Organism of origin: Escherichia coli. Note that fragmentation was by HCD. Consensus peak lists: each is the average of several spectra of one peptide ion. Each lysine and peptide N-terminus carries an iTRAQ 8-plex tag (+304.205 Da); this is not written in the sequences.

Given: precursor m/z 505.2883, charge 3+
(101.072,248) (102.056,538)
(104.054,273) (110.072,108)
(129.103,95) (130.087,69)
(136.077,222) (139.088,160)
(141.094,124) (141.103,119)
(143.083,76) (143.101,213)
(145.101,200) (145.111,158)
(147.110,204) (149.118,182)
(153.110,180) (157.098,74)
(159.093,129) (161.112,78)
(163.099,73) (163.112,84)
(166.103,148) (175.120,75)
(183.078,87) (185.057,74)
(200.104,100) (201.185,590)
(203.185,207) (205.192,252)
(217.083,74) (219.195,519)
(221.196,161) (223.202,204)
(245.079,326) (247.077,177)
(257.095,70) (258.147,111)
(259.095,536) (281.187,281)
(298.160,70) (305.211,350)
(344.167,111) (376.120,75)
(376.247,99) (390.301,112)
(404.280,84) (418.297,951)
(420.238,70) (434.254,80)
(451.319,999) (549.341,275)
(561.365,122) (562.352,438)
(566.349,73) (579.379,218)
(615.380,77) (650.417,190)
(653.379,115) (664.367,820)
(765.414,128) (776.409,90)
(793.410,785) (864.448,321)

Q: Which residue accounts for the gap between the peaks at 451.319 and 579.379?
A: gap=128.060; residue=glutamine (Q); residue mass=128.059

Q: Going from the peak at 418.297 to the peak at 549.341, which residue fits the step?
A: The interval measures 131.044 and matches methionine (M), residue mass 131.040.

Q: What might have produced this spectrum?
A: LMDEAAQK (secure, 99%)

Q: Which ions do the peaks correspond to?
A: 451.319 [y1], 579.379 [y2], 650.417 [y3], 418.297 [b1], 549.341 [b2], 664.367 [b3], 793.410 [b4], 864.448 [b5], 561.365 [y2-H2O], 562.352 [y2-NH3], 390.301 [a1], 765.414 [a4], 376.120 [int. MDE], 101.072 [imm. Q], 102.056 [imm. E], 104.054 [imm. M], 305.211 [whole tag]

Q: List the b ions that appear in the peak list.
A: b1, b2, b3, b4 and b5.

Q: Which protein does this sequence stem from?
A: Intermembrane phospholipid transport system binding protein MlaC (mlaC, P0ADV7), residues 30 to 37.

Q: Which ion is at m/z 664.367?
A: Peak m/z 664.367 -> b3: the first 3 residues (LMD), charge 1+.